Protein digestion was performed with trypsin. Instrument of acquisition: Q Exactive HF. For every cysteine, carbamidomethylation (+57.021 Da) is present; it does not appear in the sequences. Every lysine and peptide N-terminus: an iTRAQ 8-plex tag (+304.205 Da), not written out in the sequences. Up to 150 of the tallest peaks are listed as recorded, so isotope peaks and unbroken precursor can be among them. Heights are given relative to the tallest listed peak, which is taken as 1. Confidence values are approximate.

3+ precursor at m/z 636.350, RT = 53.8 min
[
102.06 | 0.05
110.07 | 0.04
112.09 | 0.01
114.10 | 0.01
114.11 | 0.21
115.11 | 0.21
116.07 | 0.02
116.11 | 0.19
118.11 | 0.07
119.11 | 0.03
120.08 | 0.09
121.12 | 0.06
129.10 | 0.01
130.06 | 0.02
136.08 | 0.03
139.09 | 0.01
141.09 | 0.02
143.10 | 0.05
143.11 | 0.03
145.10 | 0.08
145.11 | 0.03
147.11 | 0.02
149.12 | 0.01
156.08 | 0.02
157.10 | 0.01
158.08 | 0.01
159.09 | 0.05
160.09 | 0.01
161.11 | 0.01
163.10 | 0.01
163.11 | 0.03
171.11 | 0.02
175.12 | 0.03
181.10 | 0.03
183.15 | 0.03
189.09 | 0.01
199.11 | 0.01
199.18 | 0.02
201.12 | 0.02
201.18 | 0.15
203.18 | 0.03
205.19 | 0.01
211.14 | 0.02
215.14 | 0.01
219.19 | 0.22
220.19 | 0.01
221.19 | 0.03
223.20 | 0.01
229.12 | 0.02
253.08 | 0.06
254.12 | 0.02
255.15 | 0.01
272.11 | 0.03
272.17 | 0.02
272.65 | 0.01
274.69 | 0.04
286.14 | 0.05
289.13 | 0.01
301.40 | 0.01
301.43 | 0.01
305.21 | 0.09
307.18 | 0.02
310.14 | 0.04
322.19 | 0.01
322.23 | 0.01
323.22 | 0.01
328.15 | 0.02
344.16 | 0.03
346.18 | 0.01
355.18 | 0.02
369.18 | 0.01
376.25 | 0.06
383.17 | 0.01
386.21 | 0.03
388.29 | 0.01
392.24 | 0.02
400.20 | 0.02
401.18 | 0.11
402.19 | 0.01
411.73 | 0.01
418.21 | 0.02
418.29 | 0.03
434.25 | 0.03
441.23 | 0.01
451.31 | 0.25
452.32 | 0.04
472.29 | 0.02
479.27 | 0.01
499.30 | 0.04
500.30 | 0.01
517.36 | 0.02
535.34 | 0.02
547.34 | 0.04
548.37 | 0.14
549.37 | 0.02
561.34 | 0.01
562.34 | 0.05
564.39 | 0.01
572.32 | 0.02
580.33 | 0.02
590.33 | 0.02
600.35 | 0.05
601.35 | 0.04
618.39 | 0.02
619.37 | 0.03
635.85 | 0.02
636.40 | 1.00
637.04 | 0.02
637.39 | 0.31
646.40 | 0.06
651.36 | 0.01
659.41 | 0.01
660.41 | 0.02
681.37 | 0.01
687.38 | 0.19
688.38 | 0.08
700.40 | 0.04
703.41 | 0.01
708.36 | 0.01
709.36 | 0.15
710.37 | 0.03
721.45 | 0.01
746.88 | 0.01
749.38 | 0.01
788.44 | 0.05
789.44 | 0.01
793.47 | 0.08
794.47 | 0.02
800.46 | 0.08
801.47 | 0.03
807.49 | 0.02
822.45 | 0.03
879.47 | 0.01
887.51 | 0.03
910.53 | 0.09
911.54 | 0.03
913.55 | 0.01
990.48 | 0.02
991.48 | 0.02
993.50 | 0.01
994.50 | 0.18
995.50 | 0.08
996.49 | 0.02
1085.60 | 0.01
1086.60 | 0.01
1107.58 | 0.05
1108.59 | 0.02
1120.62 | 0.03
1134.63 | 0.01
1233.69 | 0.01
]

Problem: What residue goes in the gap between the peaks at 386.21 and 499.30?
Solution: Here the gap is 113.09, a match for leucine or isoleucine (L/I) with its residue mass of 113.08.

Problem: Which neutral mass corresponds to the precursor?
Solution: Neutral mass = 3 × (m/z − 1.00728) = 1906.028 Da.

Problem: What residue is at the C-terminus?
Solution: The residue is proline (P).

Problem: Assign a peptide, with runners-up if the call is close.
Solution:
1. SSTEIGDLISTLNRP - confident

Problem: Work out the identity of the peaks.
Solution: 102.06 immonium E, 112.09 immonium R-NH3, 114.10 reporter ion, 114.11 reporter ion, 115.11 reporter ion, 116.11 reporter ion, 118.11 reporter ion, 119.11 reporter ion, 121.12 reporter ion, 255.15 y2-NH3, 272.17 y2, 286.14 internal IGD, 369.18 y3-NH3, 386.21 y3, 392.24 b1, 479.27 b2, 499.30 y4, 500.30 y4 iso1, 580.33 b3, 600.35 y5, 601.35 y5 iso1, 681.37 a4, 687.38 y6, 688.38 y6 iso1, 709.36 b4, 710.37 b4 iso1, 800.46 y7, 801.47 y7 iso1, 822.45 b5, 879.47 b6, 913.55 y8, 994.50 b7, 995.50 b7 iso1, 996.49 b7 iso2, 1085.60 y10, 1086.60 y10 iso1, 1107.58 b8, 1108.59 b8 iso1

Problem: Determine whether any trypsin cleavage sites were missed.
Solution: Missed cleavages: none.